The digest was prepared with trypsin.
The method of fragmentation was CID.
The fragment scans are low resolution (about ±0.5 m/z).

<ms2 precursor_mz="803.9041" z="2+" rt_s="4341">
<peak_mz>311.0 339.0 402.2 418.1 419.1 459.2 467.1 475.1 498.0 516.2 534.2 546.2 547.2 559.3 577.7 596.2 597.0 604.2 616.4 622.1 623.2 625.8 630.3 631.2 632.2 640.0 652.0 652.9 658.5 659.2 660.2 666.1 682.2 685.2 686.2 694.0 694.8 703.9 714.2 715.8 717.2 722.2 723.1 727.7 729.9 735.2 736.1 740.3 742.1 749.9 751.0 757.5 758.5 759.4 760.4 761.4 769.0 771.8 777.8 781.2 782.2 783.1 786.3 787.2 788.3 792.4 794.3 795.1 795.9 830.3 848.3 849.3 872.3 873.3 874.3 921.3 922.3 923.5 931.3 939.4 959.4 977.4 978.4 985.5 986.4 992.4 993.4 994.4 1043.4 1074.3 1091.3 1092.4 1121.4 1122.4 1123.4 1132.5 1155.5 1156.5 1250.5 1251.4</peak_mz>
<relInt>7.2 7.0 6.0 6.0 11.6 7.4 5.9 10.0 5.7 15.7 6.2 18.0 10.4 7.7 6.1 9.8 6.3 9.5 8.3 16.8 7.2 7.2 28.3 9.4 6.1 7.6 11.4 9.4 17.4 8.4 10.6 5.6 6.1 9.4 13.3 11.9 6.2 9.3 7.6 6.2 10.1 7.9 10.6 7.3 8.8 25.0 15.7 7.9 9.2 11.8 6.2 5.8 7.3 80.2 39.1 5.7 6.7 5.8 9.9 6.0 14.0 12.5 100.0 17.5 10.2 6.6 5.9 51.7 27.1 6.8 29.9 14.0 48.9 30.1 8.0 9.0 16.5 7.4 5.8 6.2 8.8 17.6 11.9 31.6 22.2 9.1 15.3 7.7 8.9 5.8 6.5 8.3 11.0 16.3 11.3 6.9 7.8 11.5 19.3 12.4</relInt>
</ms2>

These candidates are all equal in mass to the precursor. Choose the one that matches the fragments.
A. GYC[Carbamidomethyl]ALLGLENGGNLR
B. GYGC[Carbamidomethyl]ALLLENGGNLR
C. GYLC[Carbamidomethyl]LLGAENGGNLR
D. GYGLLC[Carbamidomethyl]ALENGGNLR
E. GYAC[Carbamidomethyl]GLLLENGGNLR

GYAC[Carbamidomethyl]GLLLENGGNLR, choice E. In terms of matched b and y ions, the counts are 12 for A, 13 for B, 11 for C, 11 for D and 15 for E.

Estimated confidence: 99%
Peak identities:
m/z 759.4: y7
m/z 795.1: prec-H2O(2+)
m/z 872.3: y8
m/z 760.4: y7 M+1
m/z 985.5: y9
m/z 873.3: y8 M+1
m/z 848.3: b8
m/z 630.3: y6
m/z 735.2: b7
m/z 986.4: y9 M+1
m/z 977.4: b9
m/z 622.1: b6
m/z 516.2: y5
m/z 849.3: b8 M+1
m/z 978.4: b9 M+1
m/z 694.0: y13(2+)
m/z 717.2: b7-H2O
m/z 604.2: b6-H2O
m/z 631.2: y6 M+1
m/z 959.4: b9-H2O
m/z 1155.5: y11
m/z 459.2: y4
m/z 623.2: b6 M+1
m/z 830.3: b8-H2O
m/z 1091.3: b10
m/z 402.2: y3
m/z 1074.3: b10-NH3